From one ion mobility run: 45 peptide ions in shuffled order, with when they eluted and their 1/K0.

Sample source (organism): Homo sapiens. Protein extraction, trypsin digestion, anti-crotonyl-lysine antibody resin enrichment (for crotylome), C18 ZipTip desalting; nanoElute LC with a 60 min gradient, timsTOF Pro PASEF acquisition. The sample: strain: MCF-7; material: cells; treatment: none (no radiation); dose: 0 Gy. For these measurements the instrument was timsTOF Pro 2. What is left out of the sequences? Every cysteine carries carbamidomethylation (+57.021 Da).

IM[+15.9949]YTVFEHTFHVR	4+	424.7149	36.6	0.758
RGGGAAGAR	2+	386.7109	12.5	0.804
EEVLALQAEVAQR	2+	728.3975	35.6	1.012
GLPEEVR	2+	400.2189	14.7	0.792
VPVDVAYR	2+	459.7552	24.7	0.818
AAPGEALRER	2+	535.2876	23.7	0.878
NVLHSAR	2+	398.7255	10.6	0.793
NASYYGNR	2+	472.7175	12.2	0.830
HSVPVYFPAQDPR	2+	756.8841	36.0	1.032
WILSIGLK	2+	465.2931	52.6	0.829
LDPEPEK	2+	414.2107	12.1	0.809
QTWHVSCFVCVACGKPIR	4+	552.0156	36.6	0.841
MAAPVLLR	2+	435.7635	36.9	0.817
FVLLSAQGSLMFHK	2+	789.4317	47.8	1.142
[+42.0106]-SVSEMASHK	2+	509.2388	15.2	0.852
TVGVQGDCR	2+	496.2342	12.0	0.831
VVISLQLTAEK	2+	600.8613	41.6	0.926
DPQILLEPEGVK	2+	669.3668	58.2	0.975
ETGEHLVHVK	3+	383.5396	12.4	0.725
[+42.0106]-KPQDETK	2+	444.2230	15.9	0.817
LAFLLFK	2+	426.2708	24.9	0.788
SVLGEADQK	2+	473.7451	16.5	0.817
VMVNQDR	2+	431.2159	13.8	0.814
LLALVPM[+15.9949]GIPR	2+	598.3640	50.6	0.925
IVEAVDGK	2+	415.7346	16.2	0.767
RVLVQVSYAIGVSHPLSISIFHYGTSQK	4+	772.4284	48.3	1.053
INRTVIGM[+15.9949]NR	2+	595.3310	41.4	0.917
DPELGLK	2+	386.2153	25.5	0.756
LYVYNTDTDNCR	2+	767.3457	24.7	1.023
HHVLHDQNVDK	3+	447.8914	9.9	0.787
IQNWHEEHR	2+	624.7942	11.1	0.940
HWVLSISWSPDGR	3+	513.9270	48.2	0.860
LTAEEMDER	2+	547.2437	17.8	0.869
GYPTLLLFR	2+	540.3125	53.8	0.902
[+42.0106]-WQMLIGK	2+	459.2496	33.2	0.866
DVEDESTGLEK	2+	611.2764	18.4	0.880
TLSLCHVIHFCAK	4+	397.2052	35.2	0.782
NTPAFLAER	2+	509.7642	30.1	0.861
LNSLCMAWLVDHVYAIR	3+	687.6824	56.4	0.990
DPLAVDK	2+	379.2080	19.1	0.757
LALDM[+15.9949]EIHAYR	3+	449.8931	30.8	0.789
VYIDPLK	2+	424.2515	26.2	0.829
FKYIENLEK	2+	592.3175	28.5	0.917
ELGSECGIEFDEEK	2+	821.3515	32.4	1.054
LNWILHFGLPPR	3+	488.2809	53.3	0.830